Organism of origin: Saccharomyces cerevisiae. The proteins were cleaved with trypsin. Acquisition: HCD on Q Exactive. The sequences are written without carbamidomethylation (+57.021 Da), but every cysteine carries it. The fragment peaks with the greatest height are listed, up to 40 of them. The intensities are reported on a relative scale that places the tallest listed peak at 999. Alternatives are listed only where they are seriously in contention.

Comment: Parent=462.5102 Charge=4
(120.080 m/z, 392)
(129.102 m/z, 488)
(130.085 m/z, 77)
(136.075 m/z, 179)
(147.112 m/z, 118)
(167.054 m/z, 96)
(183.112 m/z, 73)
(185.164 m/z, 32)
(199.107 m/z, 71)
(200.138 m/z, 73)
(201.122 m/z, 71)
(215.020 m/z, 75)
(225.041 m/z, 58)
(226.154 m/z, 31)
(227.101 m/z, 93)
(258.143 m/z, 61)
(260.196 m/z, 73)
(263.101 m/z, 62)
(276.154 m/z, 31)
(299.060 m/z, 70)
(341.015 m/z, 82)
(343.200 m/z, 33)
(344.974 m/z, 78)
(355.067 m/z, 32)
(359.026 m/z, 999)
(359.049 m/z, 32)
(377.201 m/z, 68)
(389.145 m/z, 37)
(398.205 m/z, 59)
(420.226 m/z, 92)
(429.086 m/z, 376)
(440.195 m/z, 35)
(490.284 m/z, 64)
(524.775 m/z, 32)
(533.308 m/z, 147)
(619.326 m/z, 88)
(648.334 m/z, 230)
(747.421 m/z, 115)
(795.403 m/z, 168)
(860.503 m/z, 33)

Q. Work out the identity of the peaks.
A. 147.112 -> y1, 276.154 -> y2, 377.201 -> y3, 490.284 -> y4, 619.326 -> y5, 747.421 -> y6, 860.503 -> y7, 129.102 -> y1-H2O, 130.085 -> y1-NH3, 258.143 -> y2-H2O, 136.075 -> Imm-Y

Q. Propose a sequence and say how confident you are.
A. LKPEYQEVIKEITEK, probability 99%

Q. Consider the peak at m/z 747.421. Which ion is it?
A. Peak at m/z 747.421, assigned y6: the last 6 residues (KEITEK), charge 1+.

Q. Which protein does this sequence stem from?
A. Squalene synthase ERG9 (ERG9, P29704), residues 136 to 150.

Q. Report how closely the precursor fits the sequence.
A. theoretical_mz=462.5095; error=+1.6 ppm.

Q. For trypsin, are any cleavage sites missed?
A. Number missed: 1, directly after K10.